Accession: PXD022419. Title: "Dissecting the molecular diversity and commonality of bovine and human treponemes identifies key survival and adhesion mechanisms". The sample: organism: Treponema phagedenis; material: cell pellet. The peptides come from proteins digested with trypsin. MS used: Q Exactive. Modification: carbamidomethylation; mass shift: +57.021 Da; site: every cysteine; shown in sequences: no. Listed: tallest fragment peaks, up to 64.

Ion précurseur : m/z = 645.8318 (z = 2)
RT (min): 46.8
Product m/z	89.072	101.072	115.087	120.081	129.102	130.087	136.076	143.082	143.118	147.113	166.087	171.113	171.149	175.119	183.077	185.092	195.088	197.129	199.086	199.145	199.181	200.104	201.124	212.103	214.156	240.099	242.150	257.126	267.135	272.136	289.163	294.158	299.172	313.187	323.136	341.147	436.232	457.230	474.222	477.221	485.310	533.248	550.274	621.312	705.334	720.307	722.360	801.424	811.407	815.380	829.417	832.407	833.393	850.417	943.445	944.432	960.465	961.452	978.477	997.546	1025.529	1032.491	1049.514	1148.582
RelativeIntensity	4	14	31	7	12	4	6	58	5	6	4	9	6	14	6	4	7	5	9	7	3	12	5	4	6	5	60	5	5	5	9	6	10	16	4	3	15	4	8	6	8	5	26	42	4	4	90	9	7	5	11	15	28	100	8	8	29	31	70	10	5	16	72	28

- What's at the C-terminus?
  Arginine, symbol R.

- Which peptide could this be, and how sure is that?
  [+43.0058]-VVAQQTANFNR
Conf.: 0.90

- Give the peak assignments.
  101.07 (immonium Q) | 115.09 (a1) | 120.08 (immonium F) | 143.08 (b1) | 143.12 (int VA-CO) | 171.11 (int VA) | 175.12 (y1) | 200.10 (int AQ) | 214.16 (a2) | 242.15 (b2) | 257.13 (int QQ) | 272.14 (y2-NH3) | 289.16 (y2) | 299.17 (int VAQ) | 313.19 (b3) | 436.23 (y3) | 533.25 (y4-NH3) | 550.27 (y4) | 621.31 (y5) | 705.33 (y6-NH3) | 722.36 (y6) | 832.41 (y7-H2O) | 833.39 (y7-NH3) | 850.42 (y7) | 960.47 (y8-H2O) | 961.45 (y8-NH3) | 978.48 (y8) | 1032.49 (y9-NH3) | 1049.51 (y9) | 1148.58 (y10)

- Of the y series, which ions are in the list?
  y1, y2, y3, y4, y5, y6, y7, y8, y9 and y10.

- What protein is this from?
  D-ribose ABC transporter substrate-binding protein (FUT82_10675, A0AAE6M819, Treponema phagedenis), residues 183 to 193 (other genes whose proteins hold it: 1).